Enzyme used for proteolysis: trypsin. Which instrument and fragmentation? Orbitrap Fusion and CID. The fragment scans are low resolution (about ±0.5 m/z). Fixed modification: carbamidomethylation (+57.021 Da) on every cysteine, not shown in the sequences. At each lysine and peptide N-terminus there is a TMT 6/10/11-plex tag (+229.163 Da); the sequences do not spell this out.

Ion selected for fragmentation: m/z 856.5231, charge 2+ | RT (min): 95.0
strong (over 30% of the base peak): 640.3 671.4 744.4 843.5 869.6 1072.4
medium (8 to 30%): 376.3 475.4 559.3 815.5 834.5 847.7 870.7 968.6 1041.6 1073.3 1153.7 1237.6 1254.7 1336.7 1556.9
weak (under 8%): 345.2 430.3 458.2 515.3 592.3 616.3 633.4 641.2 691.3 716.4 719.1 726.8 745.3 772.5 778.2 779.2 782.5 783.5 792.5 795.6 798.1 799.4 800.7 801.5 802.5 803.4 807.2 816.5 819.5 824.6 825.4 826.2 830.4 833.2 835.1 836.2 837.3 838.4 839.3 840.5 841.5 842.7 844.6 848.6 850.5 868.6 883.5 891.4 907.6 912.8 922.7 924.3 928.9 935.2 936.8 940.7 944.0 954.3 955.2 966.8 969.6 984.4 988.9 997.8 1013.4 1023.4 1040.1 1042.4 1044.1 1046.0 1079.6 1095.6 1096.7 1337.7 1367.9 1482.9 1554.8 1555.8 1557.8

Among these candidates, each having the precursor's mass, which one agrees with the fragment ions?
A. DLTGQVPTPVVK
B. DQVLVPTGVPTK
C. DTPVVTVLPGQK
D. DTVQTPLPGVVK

A
Compare the matched b and y ions: 20 for A, 6 for B, 6 for C and 9 for D.

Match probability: 99%
Explained peaks:
  376.3 y1 +K
  475.4 y2 +V
  671.4 y4 +PV
  772.5 y5 +T
  869.6 y6 +P
  968.6 y7 +V
  1096.7 y8 +Q
  1153.7 y9 +G
  1254.7 y10 +T
  1367.9 y11 +L
  345.2 b1 +D
  458.2 b2 +L
  559.3 b3 +T
  616.3 b4 +G
  744.4 b5 +Q
  843.5 b6 +V
  1041.6 b8 +PT
  1237.6 b10 +PV
  1336.7 b11 +V
  1079.6 y8-NH3
  825.4 b6-H2O
  430.3 a2
  716.4 a5
  815.5 a6
  847.7 parent-H2O^2+
  745.3 b5 13C
  844.6 b6 13C
  870.7 y6 13C
  969.6 y7 13C
  1042.4 b8 13C
  1337.7 b11 13C